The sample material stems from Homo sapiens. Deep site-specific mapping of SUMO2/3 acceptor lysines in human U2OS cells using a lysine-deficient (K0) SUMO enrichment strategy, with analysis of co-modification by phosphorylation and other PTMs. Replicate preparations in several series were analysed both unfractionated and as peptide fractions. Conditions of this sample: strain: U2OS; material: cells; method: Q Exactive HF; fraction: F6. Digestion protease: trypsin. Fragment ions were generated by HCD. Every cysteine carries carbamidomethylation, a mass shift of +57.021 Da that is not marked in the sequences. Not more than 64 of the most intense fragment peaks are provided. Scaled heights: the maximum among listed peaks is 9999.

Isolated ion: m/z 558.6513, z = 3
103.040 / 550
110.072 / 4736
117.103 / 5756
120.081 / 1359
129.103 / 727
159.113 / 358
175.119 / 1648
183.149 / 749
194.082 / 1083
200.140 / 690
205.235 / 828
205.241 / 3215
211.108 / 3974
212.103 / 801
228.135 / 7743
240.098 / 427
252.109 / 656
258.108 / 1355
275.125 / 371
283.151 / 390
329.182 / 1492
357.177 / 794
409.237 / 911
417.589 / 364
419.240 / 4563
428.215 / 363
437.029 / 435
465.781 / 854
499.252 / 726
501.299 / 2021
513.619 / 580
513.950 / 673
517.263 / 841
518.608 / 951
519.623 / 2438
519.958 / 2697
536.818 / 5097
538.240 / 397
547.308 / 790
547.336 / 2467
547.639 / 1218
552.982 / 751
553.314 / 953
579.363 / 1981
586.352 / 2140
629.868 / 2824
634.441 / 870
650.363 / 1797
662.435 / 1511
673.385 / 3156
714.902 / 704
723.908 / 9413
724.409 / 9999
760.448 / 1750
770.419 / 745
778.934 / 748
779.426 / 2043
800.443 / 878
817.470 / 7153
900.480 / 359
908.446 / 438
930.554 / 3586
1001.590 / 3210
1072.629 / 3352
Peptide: VQTSSVAALGNVKPFR
Certainty: firm, 99%
Modified residues: none | Chemical formula: C74H124N22O22 | Theoretical neutral mass: 1672.9261 Da | Mass error: +3.6 ppm | Protein's organism: Homo sapiens | Neutral mass: 1672.932 Da | Residues whose order the peaks leave open: V1-Q2, N11-V12, P14-F15
Fragment ions: 724.409 = y(14)^2+ isotope, 723.908 = y(14)^2+, 228.135 = b(2), 817.470 = y(7), 536.818 = y(10)^2+, 419.240 = y(3), 211.108 = b(2)-NH3, 930.554 = y(8), 1072.629 = y(10), 1001.590 = y(9), 673.385 = y(13)^2+, 629.868 = y(12)^2+, 547.336 = y(4), 586.352 = y(11)^2+, 779.426 = y(15)-NH3^2+, 501.299 = y(9)^2+, 760.448 = y(6), 175.119 = y(1), 329.182 = b(3), 120.081 = Imm-F, 409.237 = y(7)^2+, 800.443 = y(7)-NH3, 465.781 = y(8)^2+, 778.934 = y(15)-H2O^2+, 714.902 = y(14)-H2O^2+, 200.140 = a(2)